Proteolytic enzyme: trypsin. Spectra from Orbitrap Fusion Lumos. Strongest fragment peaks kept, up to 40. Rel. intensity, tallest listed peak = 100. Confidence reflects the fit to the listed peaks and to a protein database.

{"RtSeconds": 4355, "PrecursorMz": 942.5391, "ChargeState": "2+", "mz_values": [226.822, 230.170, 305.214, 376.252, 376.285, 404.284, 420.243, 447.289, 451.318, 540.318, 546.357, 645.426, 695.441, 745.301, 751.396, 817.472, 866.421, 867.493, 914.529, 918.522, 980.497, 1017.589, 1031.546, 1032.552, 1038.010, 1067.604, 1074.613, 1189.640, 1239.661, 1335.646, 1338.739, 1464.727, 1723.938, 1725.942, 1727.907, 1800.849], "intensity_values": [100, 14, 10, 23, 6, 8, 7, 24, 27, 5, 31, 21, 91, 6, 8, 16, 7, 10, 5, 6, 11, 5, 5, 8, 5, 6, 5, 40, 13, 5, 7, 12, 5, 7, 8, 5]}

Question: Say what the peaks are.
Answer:
451.32 y(1)
695.44 y(3)
867.49 y(5)
1067.60 y(7)
1239.66 y(9)
376.25 b(1)
447.29 b(2)
546.36 b(3)
645.43 b(4)
817.47 b(6)
918.52 b(7)
1017.59 b(8)
1074.61 b(9)
1189.64 b(10)
305.21 intact tag

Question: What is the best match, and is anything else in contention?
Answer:
- (+304.21)-AAVVGDTVGDPFK(+304.21) (99%)